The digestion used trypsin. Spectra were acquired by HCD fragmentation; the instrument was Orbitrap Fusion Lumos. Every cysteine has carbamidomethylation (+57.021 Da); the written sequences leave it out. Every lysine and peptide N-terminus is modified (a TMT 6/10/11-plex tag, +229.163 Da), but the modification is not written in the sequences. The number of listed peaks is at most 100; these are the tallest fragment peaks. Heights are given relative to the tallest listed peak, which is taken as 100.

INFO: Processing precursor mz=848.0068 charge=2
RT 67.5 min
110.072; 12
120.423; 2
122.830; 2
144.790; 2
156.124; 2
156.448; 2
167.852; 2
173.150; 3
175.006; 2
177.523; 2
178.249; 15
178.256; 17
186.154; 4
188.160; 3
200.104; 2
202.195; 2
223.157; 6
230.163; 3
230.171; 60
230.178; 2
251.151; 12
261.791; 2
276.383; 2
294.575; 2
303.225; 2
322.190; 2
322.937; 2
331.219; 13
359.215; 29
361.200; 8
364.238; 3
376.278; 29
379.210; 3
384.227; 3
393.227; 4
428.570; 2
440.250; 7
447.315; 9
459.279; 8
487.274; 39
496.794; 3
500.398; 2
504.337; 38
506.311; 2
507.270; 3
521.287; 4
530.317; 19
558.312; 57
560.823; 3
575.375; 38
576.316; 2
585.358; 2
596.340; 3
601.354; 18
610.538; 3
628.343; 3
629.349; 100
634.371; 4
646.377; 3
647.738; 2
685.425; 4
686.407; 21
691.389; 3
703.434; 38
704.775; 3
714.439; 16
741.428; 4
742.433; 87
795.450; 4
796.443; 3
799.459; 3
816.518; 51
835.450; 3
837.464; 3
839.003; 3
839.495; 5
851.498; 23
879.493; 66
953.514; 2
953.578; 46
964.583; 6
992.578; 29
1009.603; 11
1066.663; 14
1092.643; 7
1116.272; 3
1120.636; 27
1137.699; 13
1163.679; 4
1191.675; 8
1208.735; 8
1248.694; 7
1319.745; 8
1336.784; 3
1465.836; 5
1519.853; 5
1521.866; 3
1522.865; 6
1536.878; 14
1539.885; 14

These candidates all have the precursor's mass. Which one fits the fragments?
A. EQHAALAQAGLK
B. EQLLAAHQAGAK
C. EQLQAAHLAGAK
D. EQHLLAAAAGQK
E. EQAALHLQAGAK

EQAALHLQAGAK, candidate E. A count of matched b and y ions gives 9 for A, 17 for B, 15 for C, 12 for D and 25 for E.

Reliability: 0.99
Ions assigned:
- immonium H, 110.072
- int. QA, 200.104
- int. LH-CO, 223.157
- whole tag, 230.171
- int. LH, 251.151
- int. ALH, 322.190
- a1, 331.219
- b1, 359.215
- int. LHL, 364.238
- y1, 376.278
- int. HLQ, 379.210
- int. QAAL, 384.227
- int. AALH, 393.227
- b6++, 440.250
- y2, 447.315
- a2, 459.279
- b2, 487.274
- b7++, 496.794
- y3, 504.337
- a3, 530.317
- b3, 558.312
- b8++, 560.823
- y4, 575.375
- b9++, 596.340
- a4, 601.354
- b4, 629.349
- y5-NH3, 686.407
- y5, 703.434
- a5, 714.439
- b5, 742.433
- y6, 816.518
- prec-H2O++, 839.003
- prec-NH3++, 839.495
- a6, 851.498
- b6, 879.493
- y7, 953.578
- a7, 964.583
- b7, 992.578
- y8, 1066.663
- a8, 1092.643
- b8, 1120.636
- y9, 1137.699
- a9, 1163.679
- b9, 1191.675
- y10, 1208.735
- b10, 1248.694
- b11, 1319.745